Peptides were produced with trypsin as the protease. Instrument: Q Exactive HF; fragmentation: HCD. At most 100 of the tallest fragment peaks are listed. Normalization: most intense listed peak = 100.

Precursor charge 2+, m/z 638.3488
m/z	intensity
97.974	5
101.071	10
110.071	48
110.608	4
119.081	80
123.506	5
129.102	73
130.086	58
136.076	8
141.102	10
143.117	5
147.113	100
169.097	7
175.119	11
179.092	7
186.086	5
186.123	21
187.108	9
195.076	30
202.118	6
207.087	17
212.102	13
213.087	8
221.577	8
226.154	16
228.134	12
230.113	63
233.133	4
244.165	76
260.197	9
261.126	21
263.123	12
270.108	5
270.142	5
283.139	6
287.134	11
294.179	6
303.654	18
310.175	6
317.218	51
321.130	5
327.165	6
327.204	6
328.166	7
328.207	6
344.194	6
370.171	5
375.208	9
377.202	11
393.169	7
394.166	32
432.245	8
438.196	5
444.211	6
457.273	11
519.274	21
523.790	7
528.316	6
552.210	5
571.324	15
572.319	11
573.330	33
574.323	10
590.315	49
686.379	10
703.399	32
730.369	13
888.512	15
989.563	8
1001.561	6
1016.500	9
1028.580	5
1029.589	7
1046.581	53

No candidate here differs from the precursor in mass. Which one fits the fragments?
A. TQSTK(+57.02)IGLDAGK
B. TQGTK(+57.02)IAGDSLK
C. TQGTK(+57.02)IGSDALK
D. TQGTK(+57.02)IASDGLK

Answer D: TQGTK(+57.02)IASDGLK.

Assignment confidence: 0.90
Fragment ions: 101.071 imm Q; 129.102 y_1-H2O; 130.086 y_1-NH3; 147.113 y_1; 186.086 internal QG; 202.118 a_2; 212.102 b_2-H2O; 213.087 b_2-NH3; 230.113 b_2; 260.197 y_2; 270.108 b_3-NH3; 287.134 b_3; 317.218 y_3; 344.194 internal GTK(+57.02); 370.171 b_4-H2O; 432.245 y_4; 457.273 internal GTK(+57.02)I; 519.274 y_5; 523.790 y_10²⁺; 590.315 y_6; 686.379 b_6; 703.399 y_7; 888.512 y_8; 989.563 y_9; 1016.500 b_10; 1028.580 y_10-H2O; 1046.581 y_10